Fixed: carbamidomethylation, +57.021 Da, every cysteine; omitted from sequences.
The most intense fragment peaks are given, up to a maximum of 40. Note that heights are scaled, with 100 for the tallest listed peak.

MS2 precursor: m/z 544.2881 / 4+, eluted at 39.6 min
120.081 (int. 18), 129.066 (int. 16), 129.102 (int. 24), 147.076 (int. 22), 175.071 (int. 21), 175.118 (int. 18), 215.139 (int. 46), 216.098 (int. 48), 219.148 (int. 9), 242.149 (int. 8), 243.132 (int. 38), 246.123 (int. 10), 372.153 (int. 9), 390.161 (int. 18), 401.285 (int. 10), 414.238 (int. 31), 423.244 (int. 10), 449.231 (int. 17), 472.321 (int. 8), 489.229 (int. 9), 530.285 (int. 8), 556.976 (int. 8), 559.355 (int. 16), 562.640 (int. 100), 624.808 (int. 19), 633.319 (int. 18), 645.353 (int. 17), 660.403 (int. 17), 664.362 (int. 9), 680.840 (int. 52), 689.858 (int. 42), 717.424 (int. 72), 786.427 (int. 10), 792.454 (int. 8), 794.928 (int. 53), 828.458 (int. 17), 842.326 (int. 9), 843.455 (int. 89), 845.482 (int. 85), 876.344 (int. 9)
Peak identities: y4 = 449.231, y6 = 664.362, y7 = 792.454, y11^2+ = 633.319, y12^2+ = 689.858, y14^2+ = 794.928, y14^3+ = 530.285, y15^2+ = 843.455, y15^3+ = 562.640, b2 = 175.071, b4 = 390.161, b5 = 489.229, y1-H2O = 129.102, y11-NH3^2+ = 624.808, b4-H2O = 372.153, a2 = 147.076, internal-SQ = 216.098, internal-LQ = 242.149
Proposed sequence: SSSQVPPILQETDKSKSNTK
Est. probability: 0.90
Molecular formula: C91H156N26O35 | Calculated mass: 2173.1226 Da | Precursor mass error: +0.3 ppm | Share of listed intensity explained: 50% | Cleavages seen: 9 of 19 | From protein: Protein LYRIC (MTDH, Q86UE4) | Location: 532-551 | Precursor neutral mass: 2173.123 Da | Order not shown by the fragments: S3-Q4, P7-I8, Q10-D13, S15-K16, S17-K20

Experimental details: Source organism: Homo sapiens. Digestion protease: trypsin. Dissociation method: HCD.